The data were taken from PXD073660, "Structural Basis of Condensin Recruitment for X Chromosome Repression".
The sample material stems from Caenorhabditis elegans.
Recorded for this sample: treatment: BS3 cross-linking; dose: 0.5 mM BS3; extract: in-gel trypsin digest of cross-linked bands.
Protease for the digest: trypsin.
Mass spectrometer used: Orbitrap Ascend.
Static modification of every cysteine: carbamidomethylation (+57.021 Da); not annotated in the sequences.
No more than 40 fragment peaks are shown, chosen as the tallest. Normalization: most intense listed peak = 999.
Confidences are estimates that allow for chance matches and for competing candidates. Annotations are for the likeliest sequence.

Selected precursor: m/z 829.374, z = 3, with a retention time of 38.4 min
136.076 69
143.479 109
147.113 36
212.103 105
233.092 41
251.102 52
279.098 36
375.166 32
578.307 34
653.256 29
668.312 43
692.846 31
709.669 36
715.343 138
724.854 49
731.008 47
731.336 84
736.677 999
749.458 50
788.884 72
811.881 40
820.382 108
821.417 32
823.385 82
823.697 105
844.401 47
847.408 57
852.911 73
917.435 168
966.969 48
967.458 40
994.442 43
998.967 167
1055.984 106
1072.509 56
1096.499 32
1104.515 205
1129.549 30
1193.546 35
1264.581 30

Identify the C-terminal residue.
Lysine [K].

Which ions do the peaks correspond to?
147.11 y1
578.31 y4
847.41 y7
994.44 y8
1193.55 y10
1264.58 y11
668.31 y12++
724.85 y13++
788.88 y14++
852.91 y15++
917.44 y16++
998.97 y17++
1055.98 y18++
1104.52 y19++
736.68 y19+++
279.10 b2
653.26 b5
1129.55 y10-CH4SO
844.40 y15-NH3++
966.97 y17-CH4SO++
1072.51 y19-CH4SO++
251.10 a2
823.70 p-NH3+++
212.10 PN internal
375.17 PNY internal
136.08 immonium Y

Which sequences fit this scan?
YDPNYEQQLAAAQM(ox)GPDM(ox)QRK, 99%